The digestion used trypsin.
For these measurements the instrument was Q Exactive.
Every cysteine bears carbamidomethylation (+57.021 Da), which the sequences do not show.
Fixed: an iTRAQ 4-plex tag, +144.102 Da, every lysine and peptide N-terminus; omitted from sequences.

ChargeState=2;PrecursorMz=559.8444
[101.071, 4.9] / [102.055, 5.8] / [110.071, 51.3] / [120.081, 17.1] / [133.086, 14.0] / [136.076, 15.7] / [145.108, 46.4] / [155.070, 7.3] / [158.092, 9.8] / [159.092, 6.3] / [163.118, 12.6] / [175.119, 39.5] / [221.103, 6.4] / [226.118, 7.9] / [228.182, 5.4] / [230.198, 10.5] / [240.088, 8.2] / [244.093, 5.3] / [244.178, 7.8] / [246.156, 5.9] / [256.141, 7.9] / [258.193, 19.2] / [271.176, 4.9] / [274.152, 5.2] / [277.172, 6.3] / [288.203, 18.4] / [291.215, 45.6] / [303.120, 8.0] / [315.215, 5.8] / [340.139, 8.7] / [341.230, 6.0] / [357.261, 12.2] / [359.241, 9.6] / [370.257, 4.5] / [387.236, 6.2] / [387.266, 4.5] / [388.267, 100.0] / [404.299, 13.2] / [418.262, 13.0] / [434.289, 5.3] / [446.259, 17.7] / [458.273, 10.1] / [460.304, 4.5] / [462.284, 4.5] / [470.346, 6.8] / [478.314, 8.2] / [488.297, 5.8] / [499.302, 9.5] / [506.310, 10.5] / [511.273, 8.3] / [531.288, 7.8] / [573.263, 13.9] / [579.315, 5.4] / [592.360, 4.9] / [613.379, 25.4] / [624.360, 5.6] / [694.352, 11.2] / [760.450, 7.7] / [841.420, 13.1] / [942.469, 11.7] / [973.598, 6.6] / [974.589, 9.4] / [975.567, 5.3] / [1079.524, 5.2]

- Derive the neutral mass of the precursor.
  Take the m/z, subtract 1.00728, multiply what remains by 2, and you get 1117.674 Da.

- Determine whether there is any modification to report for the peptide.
  No reportable modification.

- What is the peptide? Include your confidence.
  LTFPQPK (95%)

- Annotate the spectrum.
  imm. Q: 101.071
imm. F: 120.081
intact tag: 145.108
a1: 230.198
b1: 258.193
y1: 291.215
b2-H2O: 341.230
b2: 359.241
y2-H2O: 370.257
y2: 388.267
a3: 478.314
b3-H2O: 488.297
y3-NH3: 499.302
b3: 506.310
y4: 613.379
y5: 760.450

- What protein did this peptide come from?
  Coiled-coil domain-containing protein 136 (Ccdc136, Q3TVA9), residues 586 to 592.